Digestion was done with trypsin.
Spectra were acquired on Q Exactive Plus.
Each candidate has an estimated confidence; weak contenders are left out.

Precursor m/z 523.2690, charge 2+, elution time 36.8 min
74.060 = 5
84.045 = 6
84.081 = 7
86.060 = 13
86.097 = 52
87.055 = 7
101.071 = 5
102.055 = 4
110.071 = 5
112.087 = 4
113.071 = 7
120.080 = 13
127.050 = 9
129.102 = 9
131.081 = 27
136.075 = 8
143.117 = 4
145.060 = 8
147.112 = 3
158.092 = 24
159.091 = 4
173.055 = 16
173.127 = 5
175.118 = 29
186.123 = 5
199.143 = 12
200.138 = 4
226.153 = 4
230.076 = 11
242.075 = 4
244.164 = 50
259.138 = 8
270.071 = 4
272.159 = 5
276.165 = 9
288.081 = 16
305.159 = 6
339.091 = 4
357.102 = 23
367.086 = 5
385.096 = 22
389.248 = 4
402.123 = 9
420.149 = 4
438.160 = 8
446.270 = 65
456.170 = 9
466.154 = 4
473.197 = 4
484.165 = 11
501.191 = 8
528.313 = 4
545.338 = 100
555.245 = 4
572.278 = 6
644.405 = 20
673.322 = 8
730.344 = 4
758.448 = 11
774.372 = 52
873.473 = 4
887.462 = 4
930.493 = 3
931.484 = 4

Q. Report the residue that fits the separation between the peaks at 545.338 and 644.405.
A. The difference is 99.067, which corresponds to valine (V), residue mass 99.068.

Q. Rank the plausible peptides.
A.
* N[+0.9840]GDNVVGLTR (prob. 98%)

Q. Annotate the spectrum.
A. [(74.060, "imm(T)"), (86.097, "imm(L/I)"), (87.055, "imm(N)"), (112.087, "imm(R-NH3)"), (145.060, "a2"), (158.092, "y1-NH3"), (173.055, "b2"), (175.118, "y1"), (199.143, "internal VV"), (230.076, "internal DN"), (259.138, "y2-NH3"), (270.071, "b3-H2O"), (272.159, "internal GLT"), (276.165, "y2"), (288.081, "b3"), (385.096, "b4-NH3"), (389.248, "y3"), (402.123, "b4"), (446.270, "y4"), (473.197, "a5"), (484.165, "b5-NH3"), (501.191, "b5"), (528.313, "y5-NH3"), (545.338, "y5"), (644.405, "y6"), (758.448, "y7"), (873.473, "y8"), (930.493, "y9")]

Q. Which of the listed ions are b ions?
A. b2, b3, b4 and b5.

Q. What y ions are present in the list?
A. y1, y2, y3, y4, y5, y6, y7, y8 and y9.